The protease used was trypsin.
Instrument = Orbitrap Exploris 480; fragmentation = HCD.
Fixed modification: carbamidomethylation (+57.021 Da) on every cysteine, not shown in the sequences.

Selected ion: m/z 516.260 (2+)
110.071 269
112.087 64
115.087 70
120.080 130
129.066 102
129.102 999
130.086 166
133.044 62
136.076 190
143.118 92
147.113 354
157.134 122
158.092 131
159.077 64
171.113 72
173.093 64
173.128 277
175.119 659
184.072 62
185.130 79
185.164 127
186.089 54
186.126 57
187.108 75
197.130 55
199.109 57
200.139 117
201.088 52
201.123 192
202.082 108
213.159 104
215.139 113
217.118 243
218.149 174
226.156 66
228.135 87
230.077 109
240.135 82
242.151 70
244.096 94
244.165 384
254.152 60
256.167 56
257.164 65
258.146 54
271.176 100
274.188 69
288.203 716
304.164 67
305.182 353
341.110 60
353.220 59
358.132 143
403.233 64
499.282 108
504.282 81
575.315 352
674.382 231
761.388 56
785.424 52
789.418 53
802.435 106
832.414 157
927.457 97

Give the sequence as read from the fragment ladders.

Since the precursor at m/z 516.260 has charge 2+, its neutral mass is 1030.505 Da.

y series, C-terminal residue first, counted from water plus a proton (19.018):
y1 175.119: +156.101 = R
y2 288.203: +113.084 = L/I
y3 403.233: +115.030 = D
y4 504.282: +101.049 = T
y5 575.315: +71.033 = A
y6 674.382: +99.067 = V
y7 802.435: +128.053 = Q
Remainder from the last y ion to MH+: 229.08 = a gap, perhaps D + N

b series, N-terminal end first, starting from the mass of a proton (1.007):
b2 230.077: +229.070 = a gap, perhaps D + N
b3 358.132: +128.055 = Q

What the steps support is [gap 229.070]QVATDLR; they leave the rest open. L stands for leucine or isoleucine, which have the same mass.

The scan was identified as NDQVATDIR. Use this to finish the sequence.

229.070 = ND (calculated 229.070)
Whole peptide: calculated 1030.504 Da, measured 1030.505.

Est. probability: 0.99
Interpreted peaks: 288.203 -> y2 | 175.119 -> y1 | 575.315 -> y5 | 674.382 -> y6 | 358.132 -> b3 | 158.092 -> y1-NH3 | 230.077 -> b2 | 202.082 -> a2 | 802.435 -> y7 | 271.176 -> y2-NH3 | 504.282 -> y4 | 112.087 -> imm R-NH3 | 403.233 -> y3 | 341.110 -> b3-NH3 | 785.424 -> y7-NH3